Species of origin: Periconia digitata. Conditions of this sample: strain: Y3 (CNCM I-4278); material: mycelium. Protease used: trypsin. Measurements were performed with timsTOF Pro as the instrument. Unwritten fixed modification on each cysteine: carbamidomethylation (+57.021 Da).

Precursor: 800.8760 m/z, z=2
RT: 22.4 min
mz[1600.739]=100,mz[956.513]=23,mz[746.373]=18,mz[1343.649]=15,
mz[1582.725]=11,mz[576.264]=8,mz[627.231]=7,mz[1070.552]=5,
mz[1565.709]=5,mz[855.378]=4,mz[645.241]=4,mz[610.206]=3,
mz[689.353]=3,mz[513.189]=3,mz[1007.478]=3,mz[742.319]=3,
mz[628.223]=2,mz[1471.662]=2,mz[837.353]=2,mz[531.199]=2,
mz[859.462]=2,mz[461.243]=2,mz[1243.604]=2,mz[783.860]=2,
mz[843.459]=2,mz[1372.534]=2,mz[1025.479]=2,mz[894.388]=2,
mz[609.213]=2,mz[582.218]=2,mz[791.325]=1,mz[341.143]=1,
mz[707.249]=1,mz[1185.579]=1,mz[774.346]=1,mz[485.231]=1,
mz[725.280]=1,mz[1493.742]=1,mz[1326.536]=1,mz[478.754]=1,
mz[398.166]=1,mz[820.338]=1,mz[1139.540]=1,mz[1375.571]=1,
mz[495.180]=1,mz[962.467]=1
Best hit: EQTGDNPLGLDQTGR - confident
Modifications: none
Calculated mass: 1599.7489 Da
Precursor error: -7.1 ppm
Bonds covered: 9 of 14
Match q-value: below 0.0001
Species: Periconia digitata
Fragment ions: 341.143: b3-18; 398.166: b4-18; 461.243: y4; 478.754: y9^2; 513.189: b5-18; 531.199: b5; 576.264: y5; 627.231: b6-18; 628.223: b6-17; 645.241: b6; 689.353: y6; 725.280: b7-17; 746.373: y7; 837.353: b8-18; 855.378: b8; 859.462: y8; 894.388: b9-18; 956.513: y9; 1007.478: b10-18; 1025.479: b10; 1070.552: y10; 1185.579: y11; 1343.649: y13; 1600.739: precursor